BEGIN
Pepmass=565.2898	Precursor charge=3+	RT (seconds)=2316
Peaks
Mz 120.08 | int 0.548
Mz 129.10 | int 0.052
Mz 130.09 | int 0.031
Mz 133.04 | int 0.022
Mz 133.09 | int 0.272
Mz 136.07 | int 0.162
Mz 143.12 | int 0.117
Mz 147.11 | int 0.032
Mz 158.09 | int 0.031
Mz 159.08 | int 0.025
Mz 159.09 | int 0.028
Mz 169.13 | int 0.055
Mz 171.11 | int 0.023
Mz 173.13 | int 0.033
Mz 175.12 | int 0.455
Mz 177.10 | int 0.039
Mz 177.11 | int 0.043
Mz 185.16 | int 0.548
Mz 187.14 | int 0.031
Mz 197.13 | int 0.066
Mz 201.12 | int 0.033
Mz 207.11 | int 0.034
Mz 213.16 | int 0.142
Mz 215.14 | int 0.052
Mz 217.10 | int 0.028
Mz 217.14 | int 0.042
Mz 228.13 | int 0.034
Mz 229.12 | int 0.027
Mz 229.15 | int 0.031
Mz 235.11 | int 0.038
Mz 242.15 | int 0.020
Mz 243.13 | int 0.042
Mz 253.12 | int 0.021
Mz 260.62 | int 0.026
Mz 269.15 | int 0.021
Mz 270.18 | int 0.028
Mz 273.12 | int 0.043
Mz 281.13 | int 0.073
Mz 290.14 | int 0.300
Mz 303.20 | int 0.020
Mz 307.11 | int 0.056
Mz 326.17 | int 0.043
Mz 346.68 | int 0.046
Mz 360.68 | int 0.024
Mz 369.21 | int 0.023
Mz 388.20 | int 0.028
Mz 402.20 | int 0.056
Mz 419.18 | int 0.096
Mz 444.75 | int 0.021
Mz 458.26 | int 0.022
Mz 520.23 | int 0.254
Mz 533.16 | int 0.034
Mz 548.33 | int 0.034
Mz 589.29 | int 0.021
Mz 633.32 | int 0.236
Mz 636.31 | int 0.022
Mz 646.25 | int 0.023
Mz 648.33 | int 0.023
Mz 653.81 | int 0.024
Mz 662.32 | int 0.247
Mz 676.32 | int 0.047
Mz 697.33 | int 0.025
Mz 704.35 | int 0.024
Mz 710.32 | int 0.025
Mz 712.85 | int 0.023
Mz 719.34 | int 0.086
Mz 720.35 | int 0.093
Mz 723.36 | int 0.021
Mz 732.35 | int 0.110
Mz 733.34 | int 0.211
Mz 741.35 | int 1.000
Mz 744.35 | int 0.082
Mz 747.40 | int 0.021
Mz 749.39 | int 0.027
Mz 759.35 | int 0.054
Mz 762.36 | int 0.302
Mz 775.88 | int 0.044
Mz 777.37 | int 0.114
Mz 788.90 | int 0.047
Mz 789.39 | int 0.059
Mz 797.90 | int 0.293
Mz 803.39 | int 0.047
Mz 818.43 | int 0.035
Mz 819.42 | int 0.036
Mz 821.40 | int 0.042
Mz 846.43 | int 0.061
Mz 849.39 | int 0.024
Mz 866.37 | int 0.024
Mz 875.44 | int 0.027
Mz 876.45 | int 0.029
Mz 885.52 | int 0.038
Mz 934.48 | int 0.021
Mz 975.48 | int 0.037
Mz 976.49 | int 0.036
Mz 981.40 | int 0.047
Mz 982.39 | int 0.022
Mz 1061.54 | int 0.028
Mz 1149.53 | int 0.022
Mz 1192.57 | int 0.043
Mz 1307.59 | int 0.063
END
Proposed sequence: VLGTPVETIELTEDR with a sodium ion in place of a proton (+21.982 Da); the site is not settled (prob. 90%)
From protein: Multifunctional protein CAD (CAD, P27708) | Neutral mass: 1692.848 Da
Interpreted peaks: 175.12 [y1], 290.14 [y2], 419.18 [y3], 520.23 [y4], 260.62 [y4(2+)], 633.32 [y5], 762.36 [y6], 875.44 [y7], 976.49 [y8], 662.32 [y11(2+)], 712.85 [y12(2+)], 741.35 [y13(2+)], 797.90 [y14(2+)], 213.16 [b2], 270.18 [b3], 819.42 [b8], 1061.54 [b10], 158.09 [y1-NH3], 273.12 [y2-NH3], 744.35 [y6-H2O], 653.81 [y11-NH3(2+)], 732.35 [y13-H2O(2+)], 788.90 [y14-H2O(2+)], 789.39 [y14-NH3(2+)], 185.16 [a2], 143.12 [internal-LG-CO], 159.08 [internal-GT], 169.13 [internal-PV-CO], 171.11 [internal-LG], 187.14 [internal-TI-CO], 197.13 [internal-PV], 215.14 [internal-TI], 243.13 [internal-IE], 369.21 [internal-LGTP]

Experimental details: This sample is of Homo sapiens origin. The proteins had been digested by trypsin. MS/MS on Q Exactive, fragmentation by HCD.